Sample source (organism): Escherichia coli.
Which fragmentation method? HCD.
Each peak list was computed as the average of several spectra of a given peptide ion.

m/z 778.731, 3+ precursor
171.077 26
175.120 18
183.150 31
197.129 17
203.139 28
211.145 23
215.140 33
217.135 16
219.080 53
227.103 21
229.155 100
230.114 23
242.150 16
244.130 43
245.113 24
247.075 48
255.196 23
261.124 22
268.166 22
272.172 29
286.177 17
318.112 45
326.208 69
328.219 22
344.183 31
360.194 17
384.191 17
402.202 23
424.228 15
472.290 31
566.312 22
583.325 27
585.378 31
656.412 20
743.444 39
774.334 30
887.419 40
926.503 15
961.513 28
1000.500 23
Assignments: 203.139 is y2, 247.075 is b2, 318.112 is b3, 774.334 is b7, 887.419 is b8, 1000.500 is b9, 219.080 is a2, 328.219 is int(IIT)
Likeliest peptide: DMALEDVLIITGELDENLFLA
Match probability: 90%
Elemental formula: C104H168N22O36S
Source protein: Large ribosomal subunit protein uL4 (rplD, P60723)
Residues whose order the peaks leave open: D1-M2, L4-V7, I10-F19, L20-A21